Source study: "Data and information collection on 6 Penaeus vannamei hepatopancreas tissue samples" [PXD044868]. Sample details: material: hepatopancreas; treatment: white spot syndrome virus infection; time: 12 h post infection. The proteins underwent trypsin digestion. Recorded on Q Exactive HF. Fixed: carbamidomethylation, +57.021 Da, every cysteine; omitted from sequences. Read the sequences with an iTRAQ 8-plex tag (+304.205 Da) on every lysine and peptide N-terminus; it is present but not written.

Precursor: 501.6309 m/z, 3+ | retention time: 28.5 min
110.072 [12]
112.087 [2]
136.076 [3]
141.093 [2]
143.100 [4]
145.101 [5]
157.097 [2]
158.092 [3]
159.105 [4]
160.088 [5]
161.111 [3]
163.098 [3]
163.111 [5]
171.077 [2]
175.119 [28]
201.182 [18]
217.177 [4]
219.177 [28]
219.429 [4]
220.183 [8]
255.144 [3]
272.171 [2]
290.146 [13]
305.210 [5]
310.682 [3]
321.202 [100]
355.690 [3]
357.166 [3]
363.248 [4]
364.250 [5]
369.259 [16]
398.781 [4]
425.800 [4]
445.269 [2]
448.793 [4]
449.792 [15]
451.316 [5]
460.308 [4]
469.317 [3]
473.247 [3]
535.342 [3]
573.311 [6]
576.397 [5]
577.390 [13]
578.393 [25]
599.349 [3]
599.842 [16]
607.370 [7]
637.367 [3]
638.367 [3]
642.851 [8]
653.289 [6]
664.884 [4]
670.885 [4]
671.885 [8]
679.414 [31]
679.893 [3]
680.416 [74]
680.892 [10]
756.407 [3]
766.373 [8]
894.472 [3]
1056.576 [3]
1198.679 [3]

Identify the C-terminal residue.
Arginine (R).

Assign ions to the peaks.
ion	m/z
y1	175.12
b1++	369.26
y2	290.15
y6	766.37
b5++	607.37
y5	653.29
tag ion	305.21
b2++	425.80
b6++	664.88
b3-H2O++	460.31
y1-NH3	158.09
b3++	469.32
imm R-NH3	112.09

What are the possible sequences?
#1 KLSFEDR (confident, 98%)

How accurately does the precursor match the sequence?
Error in ppm: -0.4 (calculated m/z 501.6311).

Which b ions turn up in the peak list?
b1, b2, b3, b5 and b6.

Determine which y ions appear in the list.
y1, y2, y5 and y6.